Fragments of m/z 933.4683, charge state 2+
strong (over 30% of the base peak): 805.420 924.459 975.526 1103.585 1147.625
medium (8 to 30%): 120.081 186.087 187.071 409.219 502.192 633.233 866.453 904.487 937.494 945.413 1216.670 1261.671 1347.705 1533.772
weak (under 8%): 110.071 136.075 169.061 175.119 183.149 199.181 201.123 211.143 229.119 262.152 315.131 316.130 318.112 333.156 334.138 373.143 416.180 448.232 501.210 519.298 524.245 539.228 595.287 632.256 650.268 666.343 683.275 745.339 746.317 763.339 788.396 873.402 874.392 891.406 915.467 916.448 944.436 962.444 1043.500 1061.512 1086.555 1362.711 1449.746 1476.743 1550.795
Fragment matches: 175.12 (y1), 409.22 (y3), 524.25 (y4), 595.29 (y5), 805.42 (y7), 904.49 (y8), 975.53 (y9), 1103.59 (y10), 1216.67 (y11), 1347.71 (y12), 1476.74 (y13), 1533.77 (y14), 186.09 (b2), 333.16 (b3), 650.27 (b6), 763.34 (b7), 891.41 (b8), 962.44 (b9), 1061.51 (b10), 788.40 (y7-NH3), 1086.56 (y10-NH3), 169.06 (b2-NH3), 316.13 (b3-NH3), 501.21 (b5-H2O), 502.19 (b5-NH3), 632.26 (b6-H2O), 633.23 (b6-NH3), 745.34 (b7-H2O), 746.32 (b7-NH3), 873.40 (b8-H2O), 944.44 (b9-H2O), 945.41 (b9-NH3), 1043.50 (b10-H2O), 924.46 (parent-H2O++), 183.15 (int. PL-CO), 187.07 (int. GE), 211.14 (int. PL), 318.11 (int. GEM), 334.14 (int. FGE), 120.08 (imm F)
Suggested sequence: QGFGEMLQAVPLADSFR
Posterior probability: 99%
Not ruled out: none close
Elemental formula: C83H128N22O25S
Theoretical neutral mass: 1864.9142 Da
Error: +4.2 ppm
Explained intensity: 76%
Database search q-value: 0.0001
Protein's organism: Rattus norvegicus

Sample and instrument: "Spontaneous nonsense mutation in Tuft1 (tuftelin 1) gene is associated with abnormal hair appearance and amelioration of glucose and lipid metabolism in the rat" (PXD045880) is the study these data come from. Organism(s): Rattus norvegicus. Sample conditions: strain: BXH6 recombinant inbred; material: liver; genotype: Tuft1 nonsense mutant. Enzyme used for proteolysis: trypsin. The measurements used Orbitrap Exploris 480 as the mass spectrometer and HCD for fragmentation.